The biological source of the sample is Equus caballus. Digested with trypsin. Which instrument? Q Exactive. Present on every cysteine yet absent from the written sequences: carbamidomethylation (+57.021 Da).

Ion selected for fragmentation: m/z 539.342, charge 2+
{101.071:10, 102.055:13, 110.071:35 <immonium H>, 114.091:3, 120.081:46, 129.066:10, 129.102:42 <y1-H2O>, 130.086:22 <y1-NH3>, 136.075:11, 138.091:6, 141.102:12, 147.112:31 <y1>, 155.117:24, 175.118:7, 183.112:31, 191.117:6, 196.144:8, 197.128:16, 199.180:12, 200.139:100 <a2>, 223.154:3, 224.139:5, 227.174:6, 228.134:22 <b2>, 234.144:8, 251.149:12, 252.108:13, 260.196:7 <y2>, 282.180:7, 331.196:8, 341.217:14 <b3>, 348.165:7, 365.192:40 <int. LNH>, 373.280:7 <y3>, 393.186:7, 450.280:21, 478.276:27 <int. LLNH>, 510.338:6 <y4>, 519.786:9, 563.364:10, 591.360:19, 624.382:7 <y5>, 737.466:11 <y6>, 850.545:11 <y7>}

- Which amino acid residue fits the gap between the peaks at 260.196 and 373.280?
  That is a gap of 113.084, so it matches leucine or isoleucine (L/I) (residue mass 113.084).

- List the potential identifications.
  NLLLNHIIK
Assignment confidence: 0.99
Runners-up: none

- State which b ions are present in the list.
  b2 and b3.

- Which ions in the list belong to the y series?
  y1, y2, y3, y4, y5, y6 and y7.

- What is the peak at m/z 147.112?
  The signal at m/z 147.112 is annotated y1: the last residue (K), charge 1+.

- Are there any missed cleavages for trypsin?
  No site was missed.